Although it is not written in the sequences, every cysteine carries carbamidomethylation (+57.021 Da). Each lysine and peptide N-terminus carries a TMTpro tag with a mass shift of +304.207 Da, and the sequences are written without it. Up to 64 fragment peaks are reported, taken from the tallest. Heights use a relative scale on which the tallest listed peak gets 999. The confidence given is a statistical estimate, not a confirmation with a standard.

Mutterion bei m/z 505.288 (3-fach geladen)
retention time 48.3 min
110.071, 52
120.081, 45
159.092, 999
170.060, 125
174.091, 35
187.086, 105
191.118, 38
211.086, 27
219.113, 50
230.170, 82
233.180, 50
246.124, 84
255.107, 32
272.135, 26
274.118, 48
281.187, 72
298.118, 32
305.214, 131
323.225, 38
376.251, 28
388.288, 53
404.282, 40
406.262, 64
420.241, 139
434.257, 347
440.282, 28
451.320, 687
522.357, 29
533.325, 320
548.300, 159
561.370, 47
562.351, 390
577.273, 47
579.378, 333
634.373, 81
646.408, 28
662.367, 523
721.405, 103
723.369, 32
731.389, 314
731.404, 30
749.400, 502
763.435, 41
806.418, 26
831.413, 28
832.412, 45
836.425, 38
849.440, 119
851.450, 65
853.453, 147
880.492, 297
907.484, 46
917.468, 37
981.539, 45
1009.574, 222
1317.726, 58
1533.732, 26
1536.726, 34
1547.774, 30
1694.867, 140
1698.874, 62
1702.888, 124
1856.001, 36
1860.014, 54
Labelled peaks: {"immonium W": 159.092, "SW-CO internal": 246.124, "SW internal": 274.118, "whole tag": 305.214, "a1": 406.262, "b1": 434.257, "y1": 451.320, "b2": 533.325, "y2-H2O": 561.370, "y2-NH3": 562.351, "y2": 579.378, "a3": 634.373, "b3": 662.367, "a4": 721.405, "b4-H2O": 731.389, "b4": 749.400, "b5-H2O": 917.468, "y5": 981.539}
Peptide call: EVESWQK (almost certain)
Mods: only the fixed ones | Elemental formula: C56[13C]14H110N12[15N]4O20 | Monoisotopic mass: 1512.8433 Da | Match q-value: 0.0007 | From protein: Nuclear mitotic apparatus protein 1 (Numa1, F1LW91) | Residues: 803-809 | Observed mass: 1512.842 Da | Residues whose order the peaks leave open: none

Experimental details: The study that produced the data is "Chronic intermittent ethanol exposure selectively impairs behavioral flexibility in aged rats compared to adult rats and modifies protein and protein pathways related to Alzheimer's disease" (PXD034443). The sample material stems from Rattus norvegicus. Experimental condition: material: hippocampus; time: aged (70 weeks old at start); tmt mix: ethanol gavage and water gavage rats; fraction: 22. Enzyme: trypsin. Note that the instrument was Q Exactive HF.